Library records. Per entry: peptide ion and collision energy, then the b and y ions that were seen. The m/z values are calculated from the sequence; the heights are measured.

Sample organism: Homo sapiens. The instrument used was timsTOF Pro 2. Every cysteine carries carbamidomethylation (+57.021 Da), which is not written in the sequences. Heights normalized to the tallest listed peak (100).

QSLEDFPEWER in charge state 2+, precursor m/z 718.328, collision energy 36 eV
329.182|90 b3
490.241|73 y3
573.251|67 b5
619.283|75 y4
716.336|96 y5
720.320|100 b6
863.405|48 y6
978.432|9 y7
1107.474|29 y8

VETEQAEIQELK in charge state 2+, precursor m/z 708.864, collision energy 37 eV
389.239|99 y3
759.425|100 y6
830.462|51 y7
900.431|68 b8
958.520|13 y8
1188.611|30 y10

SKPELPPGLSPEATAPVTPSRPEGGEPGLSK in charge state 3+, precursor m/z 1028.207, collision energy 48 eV
404.250|55 y4
442.230|32 b4
501.303|49 y5
555.314|100 b5
652.366|43 b6
706.362|65 y14²⁺
804.423|38 y16²⁺
970.484|15 y10
1006.557|20 b10
1039.032|51 y21²⁺
1082.548|48 y22²⁺
1216.127|41 y25²⁺
1264.653|76 y26²⁺
1310.670|26 y13

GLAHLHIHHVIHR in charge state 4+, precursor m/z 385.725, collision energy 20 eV
312.178|52 y2
331.198|55 y5²⁺
379.209|46 b4
425.262|42 y3
456.270|80 y7²⁺
508.780|42 b9²⁺
524.330|84 y4
524.799|64 y8²⁺
558.315|100 b10²⁺
581.341|85 y9²⁺
629.352|29 b6
661.389|57 y5
742.436|30 b7
798.448|66 y6
879.495|63 b8
911.532|14 y7

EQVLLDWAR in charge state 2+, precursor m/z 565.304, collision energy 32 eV
258.108|80 b2
357.177|100 b3
432.235|69 y3
470.261|49 b4
547.262|75 y4
660.346|61 y5
773.430|95 y6
872.499|77 y7